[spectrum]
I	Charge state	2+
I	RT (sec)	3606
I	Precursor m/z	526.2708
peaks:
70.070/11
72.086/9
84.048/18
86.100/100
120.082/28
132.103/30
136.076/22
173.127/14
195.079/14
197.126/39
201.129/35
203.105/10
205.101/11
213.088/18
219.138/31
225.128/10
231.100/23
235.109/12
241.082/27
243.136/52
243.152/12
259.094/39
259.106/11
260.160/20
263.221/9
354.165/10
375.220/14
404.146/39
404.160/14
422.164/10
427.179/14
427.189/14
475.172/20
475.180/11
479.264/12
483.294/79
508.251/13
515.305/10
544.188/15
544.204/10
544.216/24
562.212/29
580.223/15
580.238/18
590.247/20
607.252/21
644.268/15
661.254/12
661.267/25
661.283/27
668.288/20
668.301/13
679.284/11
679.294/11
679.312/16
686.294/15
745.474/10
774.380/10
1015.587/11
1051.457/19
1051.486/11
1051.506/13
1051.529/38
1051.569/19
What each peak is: 243.136: y2-NH3 | 259.094: b2 | 404.146: b3-H2O | 1051.529: precursor | 132.103: y1 | 562.212: b5-H2O | 661.283: b6-H2O | 241.082: b2-H2O | 231.100: a2 | 136.076: imm Y | 260.160: y2 | 580.223: b5 | 475.180: b4-H2O | 679.294: b6 | 774.380: b7-H2O | 422.164: b3
Best candidate: EEYASVLQL
Estimated probability: 99%
PTMs: none
Bonds covered: 6 of 8
Protein match: Origin recognition complex subunit 3 (ORC3, Q9UBD5)
Residues: 451-459
Precursor neutral mass: 1050.527 Da

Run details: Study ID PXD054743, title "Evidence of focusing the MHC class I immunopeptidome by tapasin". Material from Homo sapiens was analysed. Experimental condition: strain: LCL 721.220; material: B-lymphoblast cell line; genotype: HLA-B*44:05 W147A mutant with tapasin; extract: MHC class I immunoaffinity purified peptides, acid eluted; fraction: 4. No protease was used to prepare these peptides. The spectra were recorded on TripleTOF 5600.